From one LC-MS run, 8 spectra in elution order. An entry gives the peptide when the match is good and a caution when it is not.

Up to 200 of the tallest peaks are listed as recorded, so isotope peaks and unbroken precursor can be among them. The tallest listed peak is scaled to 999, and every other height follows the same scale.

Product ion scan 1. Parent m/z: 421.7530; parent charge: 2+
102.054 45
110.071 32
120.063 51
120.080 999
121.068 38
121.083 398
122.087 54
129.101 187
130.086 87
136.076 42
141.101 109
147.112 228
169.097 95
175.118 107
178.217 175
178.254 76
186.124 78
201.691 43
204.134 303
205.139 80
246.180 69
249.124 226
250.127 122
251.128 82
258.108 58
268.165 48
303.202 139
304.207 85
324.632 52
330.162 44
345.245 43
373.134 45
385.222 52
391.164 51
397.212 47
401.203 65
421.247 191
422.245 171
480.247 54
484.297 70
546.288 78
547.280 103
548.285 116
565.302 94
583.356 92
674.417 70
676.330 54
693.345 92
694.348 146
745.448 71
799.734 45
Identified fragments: 102.054 -> imm E | 129.101 -> y1-H2O | 130.086 -> y1-NH3 | 141.101 -> a2 | 147.112 -> y1 | 169.097 -> b2 | 246.180 -> y2 | 268.165 -> b3 | 345.245 -> y3 | 397.212 -> b4 | 480.247 -> b5-H2O | 674.417 -> y6 | 745.448 -> y7
Proposed peptide: PAVETVVK
Estimated confidence: near certain
Precursor error: +0.6 ppm
Backbone bonds with an ion: 7 of 7

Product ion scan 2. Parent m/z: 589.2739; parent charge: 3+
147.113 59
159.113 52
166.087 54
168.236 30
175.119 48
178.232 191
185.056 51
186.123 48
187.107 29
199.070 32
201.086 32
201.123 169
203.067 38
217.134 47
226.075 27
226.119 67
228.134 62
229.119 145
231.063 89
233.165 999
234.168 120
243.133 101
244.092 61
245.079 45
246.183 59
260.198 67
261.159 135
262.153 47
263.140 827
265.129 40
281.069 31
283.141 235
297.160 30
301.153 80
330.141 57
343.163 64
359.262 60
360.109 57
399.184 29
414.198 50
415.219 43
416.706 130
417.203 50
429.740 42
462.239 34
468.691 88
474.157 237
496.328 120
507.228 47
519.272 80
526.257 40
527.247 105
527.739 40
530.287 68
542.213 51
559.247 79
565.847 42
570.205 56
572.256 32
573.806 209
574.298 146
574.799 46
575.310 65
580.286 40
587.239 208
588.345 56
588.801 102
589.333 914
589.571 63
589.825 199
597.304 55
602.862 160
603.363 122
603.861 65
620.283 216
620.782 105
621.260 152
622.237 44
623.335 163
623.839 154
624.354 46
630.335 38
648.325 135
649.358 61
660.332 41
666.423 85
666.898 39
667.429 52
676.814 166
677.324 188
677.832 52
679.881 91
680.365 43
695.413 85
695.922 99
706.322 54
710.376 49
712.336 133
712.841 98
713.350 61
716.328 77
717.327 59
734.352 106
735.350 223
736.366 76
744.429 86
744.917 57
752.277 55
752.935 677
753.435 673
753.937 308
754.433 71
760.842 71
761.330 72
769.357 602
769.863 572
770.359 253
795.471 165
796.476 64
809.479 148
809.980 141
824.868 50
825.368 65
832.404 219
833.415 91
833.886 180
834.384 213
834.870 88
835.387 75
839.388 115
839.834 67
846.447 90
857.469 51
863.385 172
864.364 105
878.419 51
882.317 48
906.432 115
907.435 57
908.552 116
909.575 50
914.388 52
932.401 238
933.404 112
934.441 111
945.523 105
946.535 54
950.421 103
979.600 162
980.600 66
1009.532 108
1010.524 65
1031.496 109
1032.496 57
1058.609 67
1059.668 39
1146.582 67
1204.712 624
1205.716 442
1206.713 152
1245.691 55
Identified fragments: 175.119 -> y1 | 201.123 -> a2 | 229.119 -> b2 | 262.153 -> y2 | 297.160 -> internal GAAP | 343.163 -> b3 | 414.198 -> b4 | 416.706 -> y7 2+ | 417.203 -> y7 2+ M+1 | 519.272 -> y4 | 620.283 -> y12 2+ | 620.782 -> y12 2+ M+1 | 648.325 -> y5 | 676.814 -> y13 2+ | 712.336 -> y14 2+ | 712.841 -> y14 2+ M+1 | 735.350 -> y6 | 760.842 -> y15-NH3 2+ | 769.357 -> y15 2+ | 769.863 -> y15 2+ M+1 | 770.359 -> y15 2+ M+2 | 824.868 -> y16-H2O 2+ | 825.368 -> y16-NH3 2+ | 832.404 -> y7 | 833.886 -> y16 2+ | 834.384 -> y16 2+ M+1 | 863.385 -> b9 | 906.432 -> a10 | 907.435 -> a10 M+1 | 934.441 -> b10 | 1031.496 -> b11 | 1032.496 -> b11 M+1
Proposed peptide: VENAIADGAAPSEAWSR with a sodium ion in place of a proton (+21.982 Da) (unlocalised)
Estimated confidence: very likely

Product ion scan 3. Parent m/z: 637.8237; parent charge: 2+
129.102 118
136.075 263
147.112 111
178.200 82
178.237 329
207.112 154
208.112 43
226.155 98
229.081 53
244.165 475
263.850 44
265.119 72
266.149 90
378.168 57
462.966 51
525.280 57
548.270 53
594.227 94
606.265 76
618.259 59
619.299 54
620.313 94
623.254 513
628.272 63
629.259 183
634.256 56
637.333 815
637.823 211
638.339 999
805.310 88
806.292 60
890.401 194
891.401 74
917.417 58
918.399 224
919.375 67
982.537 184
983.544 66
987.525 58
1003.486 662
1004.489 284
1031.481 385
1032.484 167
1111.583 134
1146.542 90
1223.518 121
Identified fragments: 129.102 -> y1-H2O | 136.075 -> imm Y | 147.112 -> y1 | 226.155 -> y2-H2O | 244.165 -> y2 | 637.823 -> prec 2+ | 805.310 -> b6 | 890.401 -> a7 | 891.401 -> a7 M+1 | 918.399 -> b7 | 1003.486 -> a8 | 1004.489 -> a8 M+1 | 1031.481 -> b8 | 1032.484 -> b8 M+1 | 1111.583 -> y9
Proposed peptide: YENNVYILPK with a sodium ion in place of a proton (+21.982 Da) (unlocalised)
Estimated confidence: very likely

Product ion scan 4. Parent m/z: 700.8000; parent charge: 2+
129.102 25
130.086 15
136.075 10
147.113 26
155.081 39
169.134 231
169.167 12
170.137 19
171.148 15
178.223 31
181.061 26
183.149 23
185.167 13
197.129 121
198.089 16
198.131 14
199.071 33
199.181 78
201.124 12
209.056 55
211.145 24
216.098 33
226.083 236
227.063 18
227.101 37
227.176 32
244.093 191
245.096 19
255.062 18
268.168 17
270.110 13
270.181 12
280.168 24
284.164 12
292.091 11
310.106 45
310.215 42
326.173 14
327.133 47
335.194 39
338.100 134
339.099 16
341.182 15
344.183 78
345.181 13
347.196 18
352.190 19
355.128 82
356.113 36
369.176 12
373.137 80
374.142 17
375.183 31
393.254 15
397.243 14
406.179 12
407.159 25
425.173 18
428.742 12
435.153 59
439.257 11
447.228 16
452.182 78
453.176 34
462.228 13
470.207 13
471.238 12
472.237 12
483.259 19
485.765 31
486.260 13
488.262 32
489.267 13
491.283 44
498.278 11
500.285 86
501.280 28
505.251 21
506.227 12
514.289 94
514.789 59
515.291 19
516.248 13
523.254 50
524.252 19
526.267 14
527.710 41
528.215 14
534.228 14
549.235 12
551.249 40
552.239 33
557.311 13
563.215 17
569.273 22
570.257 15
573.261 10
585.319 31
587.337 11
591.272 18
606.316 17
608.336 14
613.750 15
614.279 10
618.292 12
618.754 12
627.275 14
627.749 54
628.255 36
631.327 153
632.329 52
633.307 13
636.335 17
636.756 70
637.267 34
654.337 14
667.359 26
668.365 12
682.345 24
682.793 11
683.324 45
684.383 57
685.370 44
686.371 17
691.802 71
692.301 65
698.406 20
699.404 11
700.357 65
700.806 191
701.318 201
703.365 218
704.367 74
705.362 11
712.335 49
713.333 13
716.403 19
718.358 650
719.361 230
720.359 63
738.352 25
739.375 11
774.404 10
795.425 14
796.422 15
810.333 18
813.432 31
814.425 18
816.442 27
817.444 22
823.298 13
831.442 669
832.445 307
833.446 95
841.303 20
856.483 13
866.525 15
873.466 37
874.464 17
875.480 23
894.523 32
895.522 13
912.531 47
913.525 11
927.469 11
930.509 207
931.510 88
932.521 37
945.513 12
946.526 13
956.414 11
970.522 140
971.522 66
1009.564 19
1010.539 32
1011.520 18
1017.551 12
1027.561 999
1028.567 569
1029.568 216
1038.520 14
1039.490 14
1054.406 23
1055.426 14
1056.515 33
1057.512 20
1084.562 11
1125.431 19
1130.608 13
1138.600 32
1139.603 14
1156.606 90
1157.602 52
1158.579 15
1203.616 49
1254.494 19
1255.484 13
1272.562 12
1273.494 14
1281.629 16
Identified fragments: nothing assigned
Proposed peptide: no confident match

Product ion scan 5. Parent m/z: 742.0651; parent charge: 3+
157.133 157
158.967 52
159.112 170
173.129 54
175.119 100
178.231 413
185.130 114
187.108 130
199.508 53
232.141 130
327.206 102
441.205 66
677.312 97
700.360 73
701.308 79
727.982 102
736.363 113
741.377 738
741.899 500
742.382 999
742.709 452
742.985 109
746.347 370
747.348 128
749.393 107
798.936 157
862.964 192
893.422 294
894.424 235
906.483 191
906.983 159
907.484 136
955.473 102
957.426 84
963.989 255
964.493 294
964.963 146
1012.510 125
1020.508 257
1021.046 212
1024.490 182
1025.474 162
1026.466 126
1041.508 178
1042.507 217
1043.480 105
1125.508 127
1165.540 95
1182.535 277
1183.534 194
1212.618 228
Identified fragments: 157.133 -> a2 | 175.119 -> y1 | 185.130 -> b2 | 232.141 -> y2 | 327.206 -> internal GAVV | 749.393 -> y13 2+ | 798.936 -> y14 2+ | 862.964 -> y16 2+ | 906.483 -> y17 2+ | 906.983 -> y17 2+ M+1 | 907.484 -> y17 2+ M+2 | 955.473 -> y18-NH3 2+ | 963.989 -> y18 2+ | 964.493 -> y18 2+ M+1
Proposed peptide: ALLDSGAVVMTERPVQPLN[Deamidated]GR
Estimated confidence: very likely
Precursor error: +2.4 ppm
Backbone bonds with an ion: 8 of 20

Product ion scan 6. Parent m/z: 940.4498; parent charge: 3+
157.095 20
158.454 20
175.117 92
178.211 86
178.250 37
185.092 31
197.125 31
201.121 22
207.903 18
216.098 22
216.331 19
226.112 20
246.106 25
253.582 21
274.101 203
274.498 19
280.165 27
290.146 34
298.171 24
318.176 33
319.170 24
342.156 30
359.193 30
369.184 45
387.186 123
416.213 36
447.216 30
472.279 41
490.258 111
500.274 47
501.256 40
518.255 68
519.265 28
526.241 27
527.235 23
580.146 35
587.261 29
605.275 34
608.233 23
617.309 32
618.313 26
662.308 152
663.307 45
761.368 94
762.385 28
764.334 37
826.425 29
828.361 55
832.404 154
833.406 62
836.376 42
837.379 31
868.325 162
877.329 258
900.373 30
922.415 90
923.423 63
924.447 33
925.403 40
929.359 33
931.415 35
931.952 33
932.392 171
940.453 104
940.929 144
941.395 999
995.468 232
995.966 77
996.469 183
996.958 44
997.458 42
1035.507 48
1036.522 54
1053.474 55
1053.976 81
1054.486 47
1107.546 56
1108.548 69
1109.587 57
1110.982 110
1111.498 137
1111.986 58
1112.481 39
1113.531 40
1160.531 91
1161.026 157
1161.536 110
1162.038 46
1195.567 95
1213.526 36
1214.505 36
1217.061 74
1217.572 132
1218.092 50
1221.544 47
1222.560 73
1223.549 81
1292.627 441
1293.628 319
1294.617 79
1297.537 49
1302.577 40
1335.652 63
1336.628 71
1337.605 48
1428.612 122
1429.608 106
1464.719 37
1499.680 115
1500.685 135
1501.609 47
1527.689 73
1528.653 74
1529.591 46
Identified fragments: 175.117 -> y1 | 246.106 -> a3 | 274.101 -> b3 | 290.146 -> y2 | 369.184 -> b4-H2O | 387.186 -> b4 | 490.258 -> y4 | 500.274 -> b5 | 605.275 -> y5 | 662.308 -> y6 | 663.307 -> y6 M+1 | 761.368 -> y7 | 832.404 -> y8 | 833.406 -> y8 M+1 | 995.468 -> y9 | 996.469 -> y9 M+1 | 1053.474 -> y19 2+ | 1053.976 -> y19 2+ M+1 | 1054.486 -> y19 2+ M+2 | 1108.548 -> y10 | 1110.982 -> y20 2+ | 1160.531 -> y21 2+ | 1161.026 -> y21 2+ M+1 | 1161.536 -> y21 2+ M+2 | 1162.038 -> y21 2+ M+3 | 1195.567 -> y11 | 1213.526 -> b11 | 1217.061 -> y22 2+ | 1217.572 -> y22 2+ M+1 | 1292.627 -> y12 | 1293.628 -> y12 M+1 | 1297.537 -> b12-NH3 | 1428.612 -> b13 | 1429.608 -> b13 M+1 | 1499.680 -> a14 | 1500.685 -> a14 M+1 | 1527.689 -> b14
Proposed peptide: SGEILVDDFSQTNVPSIYAVGDVTDR and a sodium ion in place of a proton (+21.982 Da), position not fixed by the fragments
Estimated confidence: very likely

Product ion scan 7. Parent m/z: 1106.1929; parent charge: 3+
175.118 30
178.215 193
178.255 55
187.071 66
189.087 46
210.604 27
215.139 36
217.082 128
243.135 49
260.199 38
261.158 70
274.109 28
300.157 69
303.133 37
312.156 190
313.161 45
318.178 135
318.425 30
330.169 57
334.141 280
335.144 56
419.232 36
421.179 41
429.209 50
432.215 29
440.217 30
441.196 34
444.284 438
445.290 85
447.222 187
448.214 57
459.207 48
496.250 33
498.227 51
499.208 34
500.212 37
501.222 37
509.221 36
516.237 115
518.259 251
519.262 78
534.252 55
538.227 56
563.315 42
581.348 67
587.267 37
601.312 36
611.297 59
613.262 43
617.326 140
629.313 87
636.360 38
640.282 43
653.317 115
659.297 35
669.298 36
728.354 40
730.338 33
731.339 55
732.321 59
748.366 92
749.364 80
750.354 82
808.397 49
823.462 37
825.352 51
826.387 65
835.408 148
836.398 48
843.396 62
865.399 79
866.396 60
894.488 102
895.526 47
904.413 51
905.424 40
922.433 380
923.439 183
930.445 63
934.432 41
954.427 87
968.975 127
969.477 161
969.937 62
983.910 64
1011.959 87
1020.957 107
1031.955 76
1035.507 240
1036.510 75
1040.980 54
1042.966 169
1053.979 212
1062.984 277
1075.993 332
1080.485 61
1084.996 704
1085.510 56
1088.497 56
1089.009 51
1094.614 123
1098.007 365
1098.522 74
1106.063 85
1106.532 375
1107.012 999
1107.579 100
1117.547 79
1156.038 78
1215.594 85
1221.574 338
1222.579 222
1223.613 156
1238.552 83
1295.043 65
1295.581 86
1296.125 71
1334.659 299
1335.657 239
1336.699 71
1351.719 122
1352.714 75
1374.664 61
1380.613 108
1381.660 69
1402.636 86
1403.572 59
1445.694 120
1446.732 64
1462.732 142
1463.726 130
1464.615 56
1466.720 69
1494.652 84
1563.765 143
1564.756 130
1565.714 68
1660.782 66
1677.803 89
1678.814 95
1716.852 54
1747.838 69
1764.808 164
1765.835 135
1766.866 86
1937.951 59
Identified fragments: 189.087 -> a2 | 217.082 -> b2 | 260.199 -> y2 | 312.156 -> b3-H2O | 313.161 -> b3-H2O M+1 | 330.169 -> b3 | 441.196 -> b4-H2O | 444.284 -> y4 | 445.290 -> y4 M+1 | 459.207 -> b4 | 498.227 -> b5-H2O | 516.237 -> b5 | 581.348 -> y5 | 611.297 -> b6-H2O | 629.313 -> b6 | 730.338 -> b13-H2O 2+ | 823.462 -> y7 | 826.387 -> y15 2+ | 843.396 -> b8 | 894.488 -> y8 | 968.975 -> y18 2+ | 969.477 -> y18 2+ M+1 | 1094.614 -> y10 | 1156.038 -> y21 2+ | 1238.552 -> b23-H2O 2+ | 1351.719 -> y13 | 1352.714 -> y13 M+1 | 1380.613 -> b12
Proposed peptide: DTIEGLVDYMKDPTSYDGAESIAELHPSIK with a sodium ion in place of a proton (+21.982 Da); the site is not settled
Estimated confidence: toss-up

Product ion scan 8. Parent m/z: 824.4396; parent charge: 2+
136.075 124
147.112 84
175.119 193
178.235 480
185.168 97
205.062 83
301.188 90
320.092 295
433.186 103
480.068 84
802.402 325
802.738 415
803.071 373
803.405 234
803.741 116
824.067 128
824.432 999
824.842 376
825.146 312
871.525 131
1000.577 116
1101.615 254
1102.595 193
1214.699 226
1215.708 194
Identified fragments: 147.112 -> y1 | 205.062 -> b2 | 301.188 -> y3 | 320.092 -> b3 | 871.525 -> y9 | 1000.577 -> y10 | 1101.615 -> y11 | 1214.699 -> y12 | 1215.708 -> y12 M+1
Proposed peptide: GM[Oxidation]DILTEAVSVTLGPK via the M+1 peak
Estimated confidence: near certain
Backbone bonds with an ion: 8 of 15

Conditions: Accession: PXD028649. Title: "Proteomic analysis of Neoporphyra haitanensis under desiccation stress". The sample was taken from Pyropia haitanensis. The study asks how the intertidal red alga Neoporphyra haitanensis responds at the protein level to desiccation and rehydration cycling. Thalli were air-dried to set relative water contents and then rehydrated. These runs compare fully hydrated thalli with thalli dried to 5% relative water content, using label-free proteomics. Experimental condition: material: thalli; treatment: desiccation to 5% relative water content. Enzyme: trypsin. MS instrument: Orbitrap Fusion Lumos | fragmentation: HCD.